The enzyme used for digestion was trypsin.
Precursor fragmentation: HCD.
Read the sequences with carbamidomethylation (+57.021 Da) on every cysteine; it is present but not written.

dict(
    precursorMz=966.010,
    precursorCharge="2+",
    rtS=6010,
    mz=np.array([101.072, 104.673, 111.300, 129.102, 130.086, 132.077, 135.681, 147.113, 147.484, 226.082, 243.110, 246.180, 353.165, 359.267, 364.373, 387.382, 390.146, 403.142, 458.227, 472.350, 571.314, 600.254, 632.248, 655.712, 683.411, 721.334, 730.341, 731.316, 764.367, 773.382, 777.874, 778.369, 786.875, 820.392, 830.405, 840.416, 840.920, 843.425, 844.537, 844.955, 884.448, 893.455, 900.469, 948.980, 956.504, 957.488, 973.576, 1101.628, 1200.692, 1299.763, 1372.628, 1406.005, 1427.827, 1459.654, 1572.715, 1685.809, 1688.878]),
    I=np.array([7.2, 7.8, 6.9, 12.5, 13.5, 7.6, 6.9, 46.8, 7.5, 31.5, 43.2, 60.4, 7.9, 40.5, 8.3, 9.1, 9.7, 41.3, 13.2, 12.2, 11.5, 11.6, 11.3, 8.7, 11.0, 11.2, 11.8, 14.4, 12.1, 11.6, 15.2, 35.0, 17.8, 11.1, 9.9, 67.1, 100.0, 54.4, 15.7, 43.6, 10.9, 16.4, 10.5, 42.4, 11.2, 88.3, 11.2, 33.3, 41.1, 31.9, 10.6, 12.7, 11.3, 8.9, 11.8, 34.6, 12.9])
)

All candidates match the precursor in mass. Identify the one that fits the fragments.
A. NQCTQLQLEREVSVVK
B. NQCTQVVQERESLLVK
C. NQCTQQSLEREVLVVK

NQCTQVVQERESLLVK, candidate B. Tally of matched b and y ions: 11 for A, 23 for B and 11 for C.

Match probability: 99%
Assigned peaks:
101.072  Q immonium
129.102  y1-H2O
130.086  y1-NH3
147.113  y1
226.082  b2-NH3
243.110  b2
246.180  y2
359.267  y3
390.146  internal QCT
403.142  b3
472.350  y4
632.248  b5
721.334  b12-H2O 2+
730.341  b12 2+
731.316  b6
777.874  b13-H2O 2+
778.369  b13-NH3 2+
786.875  b13 2+
843.425  b14 2+
844.537  y7
844.955  y14 2+
884.448  b15-NH3 2+
900.469  y15-NH3 2+
957.488  parent-NH3 2+
973.576  y8
1101.628  y9
1200.692  y10
1299.763  y11
1372.628  b11
1427.827  y12
1459.654  b12
1572.715  b13
1685.809  b14
1688.878  y14